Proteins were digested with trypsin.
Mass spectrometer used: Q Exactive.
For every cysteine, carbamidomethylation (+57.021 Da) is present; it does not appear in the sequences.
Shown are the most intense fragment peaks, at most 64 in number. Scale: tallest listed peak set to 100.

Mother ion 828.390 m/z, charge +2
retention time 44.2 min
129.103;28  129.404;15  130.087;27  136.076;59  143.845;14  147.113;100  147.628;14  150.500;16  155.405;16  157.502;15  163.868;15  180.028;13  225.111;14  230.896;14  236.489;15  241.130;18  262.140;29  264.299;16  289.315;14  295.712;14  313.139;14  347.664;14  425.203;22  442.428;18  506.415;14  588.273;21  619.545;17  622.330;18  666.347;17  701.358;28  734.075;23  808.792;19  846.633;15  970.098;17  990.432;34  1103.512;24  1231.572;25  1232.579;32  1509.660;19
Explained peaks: 129.103 is y1-H2O, 130.087 is y1-NH3, 136.076 is imm(Y), 147.113 is y1, 241.130 is b2-NH3, 262.140 is y2, 425.203 is y3, 588.273 is b5, 666.347 is y5, 701.358 is b6, 990.432 is b8, 1103.512 is b9, 1231.572 is b10, 1232.579 is b10 iso1, 1509.660 is b12
Rank 1: TRDSQICELQYDK (confidence 0.99)
Intensity explained: 56%
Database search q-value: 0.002